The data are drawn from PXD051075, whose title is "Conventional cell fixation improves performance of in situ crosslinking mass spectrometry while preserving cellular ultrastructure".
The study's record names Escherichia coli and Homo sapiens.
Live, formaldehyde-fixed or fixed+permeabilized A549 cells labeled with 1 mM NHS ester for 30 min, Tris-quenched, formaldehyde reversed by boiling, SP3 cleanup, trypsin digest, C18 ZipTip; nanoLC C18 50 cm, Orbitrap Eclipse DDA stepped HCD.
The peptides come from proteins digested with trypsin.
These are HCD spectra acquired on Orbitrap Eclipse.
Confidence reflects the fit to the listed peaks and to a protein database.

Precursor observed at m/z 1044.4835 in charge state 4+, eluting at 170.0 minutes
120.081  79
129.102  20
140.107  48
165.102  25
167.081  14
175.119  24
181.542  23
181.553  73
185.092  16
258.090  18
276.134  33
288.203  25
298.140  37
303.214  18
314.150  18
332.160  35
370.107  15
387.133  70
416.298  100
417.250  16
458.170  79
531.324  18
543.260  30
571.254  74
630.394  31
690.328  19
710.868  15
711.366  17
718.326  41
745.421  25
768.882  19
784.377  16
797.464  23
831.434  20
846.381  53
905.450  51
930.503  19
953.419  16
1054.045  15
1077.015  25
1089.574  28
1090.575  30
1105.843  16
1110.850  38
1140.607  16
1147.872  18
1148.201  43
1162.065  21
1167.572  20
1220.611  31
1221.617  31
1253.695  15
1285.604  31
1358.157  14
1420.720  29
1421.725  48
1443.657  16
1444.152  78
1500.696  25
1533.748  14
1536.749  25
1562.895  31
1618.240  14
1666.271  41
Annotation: y3 (416.298); b4 (458.170); imm F (120.081); b5 (571.254); b3 (387.133); b7 (846.381); y7 (905.450); y11 (1421.725); b6 (718.326); int. PEA (298.140); int. PSF (332.160); y9 (1221.617); y5 (630.394); y8 (1090.575); a5 (543.260); y6 (745.421); y1-18 (129.102); a6 (690.328); int. PSF-18 (314.150); y4 (531.324); y2 (303.214); b2 (258.090); y11^2 (711.366)
Possible peptides:
1. C[+57.0215]PEALFQPSFLGMESC[+57.0215]GIHETTFNSIMK[+57.0215]C[+57.0215]DVDIRK, 40%
2. another sequence or form, 60%
Measured neutral mass: 4173.905 Da